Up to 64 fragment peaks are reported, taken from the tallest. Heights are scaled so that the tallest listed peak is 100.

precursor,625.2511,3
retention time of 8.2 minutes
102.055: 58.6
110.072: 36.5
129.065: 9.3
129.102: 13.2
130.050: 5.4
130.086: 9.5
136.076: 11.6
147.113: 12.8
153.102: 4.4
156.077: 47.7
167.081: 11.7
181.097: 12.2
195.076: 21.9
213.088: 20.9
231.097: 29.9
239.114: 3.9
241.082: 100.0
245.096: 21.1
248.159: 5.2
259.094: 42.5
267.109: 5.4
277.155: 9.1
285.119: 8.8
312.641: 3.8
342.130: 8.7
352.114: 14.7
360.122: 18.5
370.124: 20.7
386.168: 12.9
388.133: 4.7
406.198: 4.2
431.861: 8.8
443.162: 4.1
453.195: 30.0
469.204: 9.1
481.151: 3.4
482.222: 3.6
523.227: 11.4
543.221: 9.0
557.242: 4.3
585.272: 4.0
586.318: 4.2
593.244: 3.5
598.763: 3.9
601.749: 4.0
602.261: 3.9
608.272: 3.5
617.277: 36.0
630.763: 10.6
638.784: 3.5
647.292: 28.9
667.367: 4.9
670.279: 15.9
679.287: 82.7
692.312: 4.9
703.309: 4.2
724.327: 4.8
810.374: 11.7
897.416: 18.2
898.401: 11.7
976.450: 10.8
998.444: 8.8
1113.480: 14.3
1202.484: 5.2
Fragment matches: a1 = 102.055 | Imm-H = 110.072 | y1 = 156.077 | a2 = 231.097 | internal TH = 239.114 | b2-H2O = 241.082 | internal PM[+15.9949] = 245.096 | b2 = 259.094 | y2-H2O = 267.109 | y2 = 285.119 | y5++ = 312.641 | internal PM[+15.9949]D = 360.122 | b3-H2O = 370.124 | y3 = 386.168 | b3 = 388.133 | internal THTE = 469.204 | y4 = 523.227 | y10++ = 557.242 | y11-CH4SO++ = 598.763 | y11++ = 630.763 | y12-CH4SO++ = 647.292 | y12-H2O++ = 670.279 | y12++ = 679.287 | y7 = 810.374 | y8 = 897.416 | y9 = 998.444 | y10 = 1113.480
Proposed peptide: EEEEPM[+15.9949]DTSSVTHTEH, almost certain, 99%
Modifications: oxidation on M6
Intensity explained: 65%
Protein's organism: Homo sapiens
Order not fixed by the main ion series: S10-V11

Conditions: The sample derives from Homo sapiens. Sample details: method: Q Exactive, LC-MS/MS. The peptide ions were fragmented by HCD.